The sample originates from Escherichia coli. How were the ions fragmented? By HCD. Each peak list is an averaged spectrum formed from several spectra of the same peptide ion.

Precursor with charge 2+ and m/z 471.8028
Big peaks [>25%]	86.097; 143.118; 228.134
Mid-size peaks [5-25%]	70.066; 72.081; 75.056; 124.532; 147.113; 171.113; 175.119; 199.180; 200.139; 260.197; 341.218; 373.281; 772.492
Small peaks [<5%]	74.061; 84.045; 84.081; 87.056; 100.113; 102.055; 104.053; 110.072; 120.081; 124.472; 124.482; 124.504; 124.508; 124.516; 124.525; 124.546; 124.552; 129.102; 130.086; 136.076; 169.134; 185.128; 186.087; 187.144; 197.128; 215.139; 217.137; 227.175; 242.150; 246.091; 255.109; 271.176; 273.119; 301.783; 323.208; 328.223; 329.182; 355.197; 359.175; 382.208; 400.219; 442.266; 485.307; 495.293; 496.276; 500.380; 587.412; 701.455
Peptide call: GIANSI[+14.0157]LIK (99%)
PTMs: methylation on I6; Elemental formula: C43H79N11O12; Theoretical neutral mass: 941.5910 Da; Share of listed intensity explained: 61%; Protein: Enolase (eno, P0A6P9); Residues: 334-342; Organism: Escherichia coli; Order taken from the database: G1-I2
Marked peaks: 84.08 -> K-NH3 immonium, 86.10 -> L/I immonium, 87.06 -> N immonium, 129.10 -> y1-H2O, 130.09 -> y1-NH3, 143.12 -> a2, 147.11 -> y1, 171.11 -> b2, 185.13 -> internal-IA, 186.09 -> internal-AN, 187.14 -> internal-SI[+14.0157]-CO, 197.13 -> internal-SI[+14.0157]-H2O, 199.18 -> internal-LI-CO, 215.14 -> internal-SI[+14.0157], 227.18 -> internal-LI, 242.15 -> b3, 255.11 -> internal-ANS-H2O, 260.20 -> y2, 273.12 -> internal-ANS, 328.22 -> internal-SI[+14.0157]L, 329.18 -> internal-NSI[+14.0157], 373.28 -> y3, 400.22 -> internal-ANSI[+14.0157], 442.27 -> internal-NSI[+14.0157]L, 500.38 -> y4, 587.41 -> y5, 701.46 -> y6, 772.49 -> y7